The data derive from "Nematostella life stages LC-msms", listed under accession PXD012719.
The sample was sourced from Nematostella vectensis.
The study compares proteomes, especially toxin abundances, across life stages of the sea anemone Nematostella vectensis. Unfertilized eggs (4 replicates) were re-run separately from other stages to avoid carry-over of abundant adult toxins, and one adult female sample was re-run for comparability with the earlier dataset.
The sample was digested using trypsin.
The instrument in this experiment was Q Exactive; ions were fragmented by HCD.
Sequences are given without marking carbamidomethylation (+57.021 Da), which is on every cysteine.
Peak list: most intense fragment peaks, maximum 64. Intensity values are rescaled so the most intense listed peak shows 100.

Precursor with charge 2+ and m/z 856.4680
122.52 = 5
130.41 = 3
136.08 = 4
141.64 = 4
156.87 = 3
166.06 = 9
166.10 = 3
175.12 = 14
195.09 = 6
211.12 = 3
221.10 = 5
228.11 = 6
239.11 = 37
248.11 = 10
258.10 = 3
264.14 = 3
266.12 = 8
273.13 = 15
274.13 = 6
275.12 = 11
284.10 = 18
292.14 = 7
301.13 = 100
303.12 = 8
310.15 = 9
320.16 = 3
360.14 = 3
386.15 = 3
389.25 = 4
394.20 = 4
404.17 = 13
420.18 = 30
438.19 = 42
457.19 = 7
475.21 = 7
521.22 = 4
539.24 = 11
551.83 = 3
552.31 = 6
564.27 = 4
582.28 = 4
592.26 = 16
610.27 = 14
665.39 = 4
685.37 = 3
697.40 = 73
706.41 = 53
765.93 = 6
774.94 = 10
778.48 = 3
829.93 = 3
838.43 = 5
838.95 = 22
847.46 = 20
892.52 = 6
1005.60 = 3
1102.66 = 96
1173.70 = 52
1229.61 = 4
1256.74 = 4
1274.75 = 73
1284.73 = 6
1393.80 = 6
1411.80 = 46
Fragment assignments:
imm. Y: 136.08
y1: 175.12
internal-HT-CO: 211.12
internal-HT-H2O: 221.10
internal-HT: 239.11
a2: 273.13
internal-HH: 275.12
internal-HTA-H2O: 292.14
b2: 301.13
internal-HTA: 310.15
y3: 389.25
b3-H2O: 420.18
b3: 438.19
b4-H2O: 521.22
b4: 539.24
y9++: 551.83
y4: 552.31
a5: 582.28
b5-H2O: 592.26
b5: 610.27
y12-H2O++: 697.40
y12++: 706.41
y13-H2O++: 765.93
y13++: 774.94
y6: 778.48
prec-H2O++: 847.46
y7: 892.52
y8: 1005.60
y9: 1102.66
y10: 1173.70
y11-H2O: 1256.74
y11: 1274.75
y12-H2O: 1393.80
y12: 1411.80
Match: YHHTAPINLLYTLR - 99%
Modified residues: none; Chemical formula: C80H122N22O20; Calculated monoisotopic mass: 1710.9206 Da; Error: +0.5 ppm; Matched intensity: 81%; Bond coverage: 11 of 13; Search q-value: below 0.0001; Source protein: Alanine--glyoxylate aminotransferase (NEMVEDRAFT_v1g112567, A7SBV0); Observed mass: 1710.921 Da; Residues whose order the peaks leave open: T12-L13